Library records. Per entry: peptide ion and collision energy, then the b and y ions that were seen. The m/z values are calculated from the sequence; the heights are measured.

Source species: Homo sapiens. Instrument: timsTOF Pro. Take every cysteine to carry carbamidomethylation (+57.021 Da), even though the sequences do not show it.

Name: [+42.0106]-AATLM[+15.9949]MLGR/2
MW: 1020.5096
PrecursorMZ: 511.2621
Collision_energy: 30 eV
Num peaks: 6
286.140 81 b3
623.300 91 y5
677.300 87 b6
736.384 34 y6
837.432 76 y7
908.469 100 y8

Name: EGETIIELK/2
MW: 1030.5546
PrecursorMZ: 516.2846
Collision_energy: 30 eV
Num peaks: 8
260.197 100 y2
389.239 53 y3
502.324 67 y4
615.408 86 y5
716.455 52 y6
845.498 38 y7
885.456 54 b8
902.519 36 y8

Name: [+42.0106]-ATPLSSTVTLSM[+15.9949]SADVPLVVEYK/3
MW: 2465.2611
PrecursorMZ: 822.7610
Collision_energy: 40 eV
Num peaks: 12
310.176 62 y2
424.250 100 y7++
439.219 71 y3
473.784 63 y8++
637.356 89 y5
750.440 56 y6
799.420 51 b8
834.432 90 y15++
847.492 75 y7
946.561 40 y8
1061.588 15 y9
1132.625 52 y10

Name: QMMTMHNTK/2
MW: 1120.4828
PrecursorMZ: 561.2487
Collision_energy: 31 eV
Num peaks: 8
362.203 21 y3
391.147 22 b3
499.262 53 y4
630.303 22 y5
731.350 59 y6
862.391 100 y7
975.385 15 b8
993.431 25 y8

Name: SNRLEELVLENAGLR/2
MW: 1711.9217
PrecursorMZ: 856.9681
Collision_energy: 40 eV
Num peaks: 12
358.183 76 b3
471.267 53 b4
530.305 74 y5
600.310 100 b5
729.353 72 b6
772.431 71 y7
842.437 51 b7
941.505 24 b8
984.584 92 y9
1113.626 61 y10
1183.632 68 b10
1368.712 48 b12

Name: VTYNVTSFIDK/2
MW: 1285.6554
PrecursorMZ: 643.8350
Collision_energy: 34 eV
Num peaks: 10
262.140 45 y2
375.224 100 y3
478.230 61 b4
522.292 76 y4
609.324 78 y5
710.372 56 y6
809.440 82 y7
923.483 96 y8
1086.547 43 y9
1187.594 57 y10

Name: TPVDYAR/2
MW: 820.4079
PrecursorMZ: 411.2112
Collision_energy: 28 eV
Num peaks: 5
246.156 48 y2
409.219 61 y3
524.246 44 y4
623.315 100 y5
720.367 58 y6

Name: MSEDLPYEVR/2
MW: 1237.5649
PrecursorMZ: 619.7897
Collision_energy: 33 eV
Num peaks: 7
566.293 89 y4
663.346 46 y5
673.286 30 b6
776.430 66 y6
891.457 95 y7
1020.500 100 y8
1107.532 20 y9

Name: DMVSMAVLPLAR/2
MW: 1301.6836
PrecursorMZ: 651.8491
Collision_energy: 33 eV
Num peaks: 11
247.075 89 b2
346.143 30 b3
433.175 59 b4
456.293 47 y4
564.216 32 b5
569.377 44 y5
668.445 41 y6
739.482 100 y7
870.523 92 y8
957.555 60 y9
1056.623 12 y10